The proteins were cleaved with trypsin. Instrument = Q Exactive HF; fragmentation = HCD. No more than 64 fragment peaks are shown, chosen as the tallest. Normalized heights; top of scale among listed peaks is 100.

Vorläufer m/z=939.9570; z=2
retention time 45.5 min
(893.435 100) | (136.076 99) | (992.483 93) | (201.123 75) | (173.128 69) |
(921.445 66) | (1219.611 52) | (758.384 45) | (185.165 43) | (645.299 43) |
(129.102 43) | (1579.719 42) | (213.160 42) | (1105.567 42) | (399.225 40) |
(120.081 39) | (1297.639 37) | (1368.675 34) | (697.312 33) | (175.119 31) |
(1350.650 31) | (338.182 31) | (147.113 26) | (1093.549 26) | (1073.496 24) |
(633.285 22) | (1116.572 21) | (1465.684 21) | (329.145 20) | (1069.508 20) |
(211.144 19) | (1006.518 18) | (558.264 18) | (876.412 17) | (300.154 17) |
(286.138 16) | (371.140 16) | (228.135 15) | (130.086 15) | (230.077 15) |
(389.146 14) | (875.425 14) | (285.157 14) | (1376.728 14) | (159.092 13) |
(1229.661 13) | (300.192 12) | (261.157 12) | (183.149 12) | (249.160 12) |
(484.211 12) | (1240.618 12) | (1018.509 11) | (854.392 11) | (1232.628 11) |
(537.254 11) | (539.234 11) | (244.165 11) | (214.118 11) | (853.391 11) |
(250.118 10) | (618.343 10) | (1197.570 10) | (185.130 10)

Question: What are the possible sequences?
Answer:
#1 SLVNDMNLAYLSGYYR | 99%

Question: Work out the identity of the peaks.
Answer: 136.076 = immonium Y, 173.128 = a2, 175.119 = y1, 185.130 = int. LA, 185.165 = int. LV-CO, 201.123 = b2, 213.160 = int. LV, 214.118 = int. VN, 228.135 = int. NL, 230.077 = int. ND, 300.192 = b3, 329.145 = int. VND, 338.182 = y2, 558.264 = y4, 645.299 = y5, 758.384 = y6, 921.445 = y7, 992.483 = y8, 1105.567 = y9, 1219.611 = y10, 1350.650 = y11, 1465.684 = y12, 1579.719 = y13

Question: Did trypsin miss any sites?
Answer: None.